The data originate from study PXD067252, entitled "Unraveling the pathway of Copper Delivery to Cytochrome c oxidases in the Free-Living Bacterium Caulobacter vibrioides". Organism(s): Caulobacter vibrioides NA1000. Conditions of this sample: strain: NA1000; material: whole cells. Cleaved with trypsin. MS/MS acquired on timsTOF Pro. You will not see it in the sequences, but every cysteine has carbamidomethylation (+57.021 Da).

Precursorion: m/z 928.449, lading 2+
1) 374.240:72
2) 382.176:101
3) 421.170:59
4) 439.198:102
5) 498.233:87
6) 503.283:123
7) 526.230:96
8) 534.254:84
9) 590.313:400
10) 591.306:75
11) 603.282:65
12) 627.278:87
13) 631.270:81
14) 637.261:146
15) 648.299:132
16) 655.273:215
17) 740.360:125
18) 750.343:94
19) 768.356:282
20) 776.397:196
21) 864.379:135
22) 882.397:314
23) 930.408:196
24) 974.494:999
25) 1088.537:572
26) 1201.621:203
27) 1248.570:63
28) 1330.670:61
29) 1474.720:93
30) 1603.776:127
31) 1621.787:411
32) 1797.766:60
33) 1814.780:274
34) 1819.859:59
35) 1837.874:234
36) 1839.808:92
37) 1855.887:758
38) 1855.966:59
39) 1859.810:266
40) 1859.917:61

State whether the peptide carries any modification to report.
No modification to report.

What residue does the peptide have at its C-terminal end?
Lysine, written K.

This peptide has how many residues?
Residues: 16.

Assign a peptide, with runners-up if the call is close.
1) AYFGSELNPTWSEQVK: 95%

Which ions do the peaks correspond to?
m/z 374.240: y3
m/z 382.176: b3
m/z 421.170: internal-FGSE
m/z 439.198: b4
m/z 498.233: a5
m/z 503.283: y4
m/z 526.230: b5
m/z 590.313: y5
m/z 627.278: a6
m/z 637.261: b6-H2O
m/z 655.273: b6
m/z 740.360: a7
m/z 750.343: b7-H2O
m/z 768.356: b7
m/z 776.397: y6
m/z 882.397: b8
m/z 974.494: y8
m/z 1088.537: y9
m/z 1201.621: y10
m/z 1248.570: b11-H2O
m/z 1330.670: y11
m/z 1474.720: y13
m/z 1603.776: y14-H2O
m/z 1621.787: y14
m/z 1855.887: p

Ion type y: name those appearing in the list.
y3, y4, y5, y6, y8, y9, y10, y11, y13 and y14.

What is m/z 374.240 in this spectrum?
m/z 374.240 is y3: the last 3 residues (QVK), charge 1+.

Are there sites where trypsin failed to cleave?
Missed sites: 0.

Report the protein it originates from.
RNA polymerase sigma factor RpoD (rpoD, P52324), residues 344 to 359.